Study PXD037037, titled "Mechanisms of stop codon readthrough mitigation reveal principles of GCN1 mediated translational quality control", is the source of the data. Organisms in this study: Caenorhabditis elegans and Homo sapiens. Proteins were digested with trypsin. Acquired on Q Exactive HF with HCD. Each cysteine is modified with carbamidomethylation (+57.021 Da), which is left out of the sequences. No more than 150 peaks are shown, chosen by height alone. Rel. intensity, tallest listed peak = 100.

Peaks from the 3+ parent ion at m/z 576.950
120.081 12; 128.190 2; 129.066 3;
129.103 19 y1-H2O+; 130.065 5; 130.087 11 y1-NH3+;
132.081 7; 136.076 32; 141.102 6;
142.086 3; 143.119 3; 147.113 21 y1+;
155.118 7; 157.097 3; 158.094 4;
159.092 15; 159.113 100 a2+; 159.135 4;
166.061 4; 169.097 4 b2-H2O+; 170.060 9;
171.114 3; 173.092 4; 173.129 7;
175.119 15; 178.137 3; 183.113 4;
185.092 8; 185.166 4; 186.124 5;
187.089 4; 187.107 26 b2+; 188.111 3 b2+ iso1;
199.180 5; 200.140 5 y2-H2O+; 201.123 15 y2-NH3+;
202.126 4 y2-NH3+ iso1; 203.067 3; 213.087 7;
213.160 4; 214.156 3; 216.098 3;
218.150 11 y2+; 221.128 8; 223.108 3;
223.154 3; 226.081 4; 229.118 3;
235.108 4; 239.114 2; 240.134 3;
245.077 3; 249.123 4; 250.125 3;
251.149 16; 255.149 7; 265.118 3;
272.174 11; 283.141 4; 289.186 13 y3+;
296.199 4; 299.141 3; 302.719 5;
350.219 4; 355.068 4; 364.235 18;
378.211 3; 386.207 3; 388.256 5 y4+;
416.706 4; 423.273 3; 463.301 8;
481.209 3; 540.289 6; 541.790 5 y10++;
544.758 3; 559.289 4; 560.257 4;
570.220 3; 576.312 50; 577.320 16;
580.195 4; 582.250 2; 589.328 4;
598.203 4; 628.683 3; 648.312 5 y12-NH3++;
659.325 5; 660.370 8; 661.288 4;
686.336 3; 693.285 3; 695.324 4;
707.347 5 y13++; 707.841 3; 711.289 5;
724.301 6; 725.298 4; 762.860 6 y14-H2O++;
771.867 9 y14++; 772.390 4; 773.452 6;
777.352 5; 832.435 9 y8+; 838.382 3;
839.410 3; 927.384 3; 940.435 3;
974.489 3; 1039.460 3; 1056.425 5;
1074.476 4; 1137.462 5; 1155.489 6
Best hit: SVETDDHLSEEVVAAK 99%
Mods: none
Formula: C72H117N19O30
Calculated mass: 1727.8214 Da
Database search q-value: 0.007
Protein match: Serine/threonine-protein kinase mrck-1 (mrck-1, O01583)
Organism: Caenorhabditis elegans
Neutral mass: 1727.828 Da
Order taken from the database: S1-V2, T4-D6, H7-L8, S9-V12